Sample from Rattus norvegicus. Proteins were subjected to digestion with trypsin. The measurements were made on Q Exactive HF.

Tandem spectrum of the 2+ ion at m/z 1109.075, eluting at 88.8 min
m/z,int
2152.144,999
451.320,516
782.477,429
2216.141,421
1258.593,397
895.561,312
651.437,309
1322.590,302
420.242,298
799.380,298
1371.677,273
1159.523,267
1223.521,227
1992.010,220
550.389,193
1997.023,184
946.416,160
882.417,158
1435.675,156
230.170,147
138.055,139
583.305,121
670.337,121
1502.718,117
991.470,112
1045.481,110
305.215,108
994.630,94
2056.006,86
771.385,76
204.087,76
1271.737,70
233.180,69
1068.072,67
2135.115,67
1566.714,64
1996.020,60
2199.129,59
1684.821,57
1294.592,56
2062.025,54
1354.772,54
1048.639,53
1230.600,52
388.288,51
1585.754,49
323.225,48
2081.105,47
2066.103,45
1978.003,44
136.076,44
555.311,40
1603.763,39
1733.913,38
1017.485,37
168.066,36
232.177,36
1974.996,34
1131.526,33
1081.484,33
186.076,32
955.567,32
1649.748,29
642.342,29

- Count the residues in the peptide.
  A total of 13 residues.

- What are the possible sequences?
  [+304.2071]-DYSEM[+15.9949]YNVIMTVK[+304.2071] (confidence 99%)

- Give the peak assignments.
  {"y1": 451.320, "y4": 782.477, "b8-CH4SO": 1258.593, "y5": 895.561, "y3": 651.437, "b8": 1322.590, "b1": 420.242, "b4": 799.380, "b9-CH4SO": 1371.677, "b7-CH4SO": 1159.523, "b7": 1223.521, "y2": 550.389, "b5": 946.416, "b5-CH4SO": 882.417, "b9": 1435.675, "b2": 583.305, "b3": 670.337, "b10-CH4SO": 1502.718, "b6-CH4SO": 1045.481, "tag ion": 305.215, "y6": 994.630, "a4": 771.385, "y8": 1271.737, "b10": 1566.714, "a8": 1294.592, "y9-CH4SO": 1354.772, "Imm-Y": 136.076, "a2": 555.311, "b11-CH4SO": 1603.763, "y12-CH4SO": 1733.913, "b11-H2O": 1649.748, "a3": 642.342}

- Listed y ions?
  y1, y2, y3, y4, y5, y6 and y8.

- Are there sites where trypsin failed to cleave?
  Zero missed sites.